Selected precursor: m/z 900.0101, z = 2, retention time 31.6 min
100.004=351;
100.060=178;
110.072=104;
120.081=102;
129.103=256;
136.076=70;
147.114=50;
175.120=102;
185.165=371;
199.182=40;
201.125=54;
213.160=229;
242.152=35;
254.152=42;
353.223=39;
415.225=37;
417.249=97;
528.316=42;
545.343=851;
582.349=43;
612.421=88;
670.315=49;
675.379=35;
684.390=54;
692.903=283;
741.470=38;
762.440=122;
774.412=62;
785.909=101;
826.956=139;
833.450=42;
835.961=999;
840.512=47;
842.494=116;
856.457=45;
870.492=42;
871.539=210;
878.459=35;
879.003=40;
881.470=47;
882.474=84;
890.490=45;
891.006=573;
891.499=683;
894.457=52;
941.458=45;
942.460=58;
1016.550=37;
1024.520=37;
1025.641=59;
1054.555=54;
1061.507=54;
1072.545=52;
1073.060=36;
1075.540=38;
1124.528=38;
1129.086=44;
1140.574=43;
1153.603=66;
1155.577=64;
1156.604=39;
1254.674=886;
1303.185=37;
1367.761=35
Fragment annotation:
mz,ion
129.103,y1-H2O
147.114,y1
185.165,internal IV-CO
201.125,internal SL
213.160,internal IV
415.225,b4
528.316,y4-NH3
545.343,y4
675.379,b12-H2O++
684.390,b12++
692.903,y11++
762.440,b13++
774.412,y6
826.956,b14++
891.006,parent-H2O++
891.499,parent-NH3++
1016.550,y8
1254.674,b11
1367.761,b12
Ranked matches:
1. VSLDIVRIENDLREK: very strong, 98%
Mods: none
Molecular formula: C77H135N23O26
Calculated monoisotopic mass: 1797.9949 Da
Intensity explained: 54%
From protein: Protein-glutamate methylesterase/protein-glutamine glutaminase 2 (cheB2, P62637)
Position in protein: 110-124
Observed mass: 1798.006 Da
Stretches of unproven order: V1-D4, I5-R7, I8-E9, N10-D11

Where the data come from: The study's record names Nitratidesulfovibrio vulgaris str. Hildenborough and Methanococcus maripaludis S2. Recorded for this sample: material: whole cells; medium: CCMA medium, anaerobic, 37 °C; time: stationary phase. Proteolysis was carried out with trypsin. Recorded with HCD fragmentation (instrument: Orbitrap Exploris 480).